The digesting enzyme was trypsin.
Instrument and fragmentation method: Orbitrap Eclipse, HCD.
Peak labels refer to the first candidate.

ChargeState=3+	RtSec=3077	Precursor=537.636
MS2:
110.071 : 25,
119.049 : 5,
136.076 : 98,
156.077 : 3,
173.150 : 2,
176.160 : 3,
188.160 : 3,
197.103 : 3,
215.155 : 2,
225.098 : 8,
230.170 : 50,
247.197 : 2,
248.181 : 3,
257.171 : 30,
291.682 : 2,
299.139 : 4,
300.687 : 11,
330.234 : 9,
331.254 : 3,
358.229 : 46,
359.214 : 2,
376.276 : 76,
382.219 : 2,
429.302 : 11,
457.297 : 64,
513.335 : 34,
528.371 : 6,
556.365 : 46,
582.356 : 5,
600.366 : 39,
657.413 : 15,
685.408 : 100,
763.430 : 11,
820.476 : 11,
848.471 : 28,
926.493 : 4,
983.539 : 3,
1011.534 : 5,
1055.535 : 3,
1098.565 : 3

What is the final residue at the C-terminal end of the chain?
It is lysine (K).

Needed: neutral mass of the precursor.
(m/z − 1.00728) × 3 = 1609.886 Da.

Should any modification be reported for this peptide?
Yes. Modification entry: a TMT 6/10/11-plex tag on the N-terminus and a TMT 6/10/11-plex tag on K9.

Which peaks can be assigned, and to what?
y(1) 376.276
y(2) 513.335
y(2)(2+) 257.171
y(3) 600.366
y(3)(2+) 300.687
y(4) 763.430
y(4)(2+) 382.219
y(5) 926.493
y(6) 1055.535
b(1) 358.229
b(2) 457.297
b(3) 556.365
b(4) 685.408
b(5) 848.471
b(6) 1011.534
b(7) 1098.565
y(3)-H2O 582.356
y(3)-H2O(2+) 291.682
a(1) 330.234
a(2) 429.302
a(3) 528.371
a(4) 657.413
a(5) 820.476
a(6) 983.539
int(SH-CO) 197.103
int(SH) 225.098
immonium H 110.071
immonium Y 136.076
cleaved tag 230.170

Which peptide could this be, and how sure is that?
1. [TMT6plex]-QVVEYYSHK[TMT6plex] - 0.99

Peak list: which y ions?
y1, y2, y3, y4, y5 and y6.

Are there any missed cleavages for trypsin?
There are none.

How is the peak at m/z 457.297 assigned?
The m/z 457.297 peak is b(2), meaning the first 2 residues (QV), charge 1+.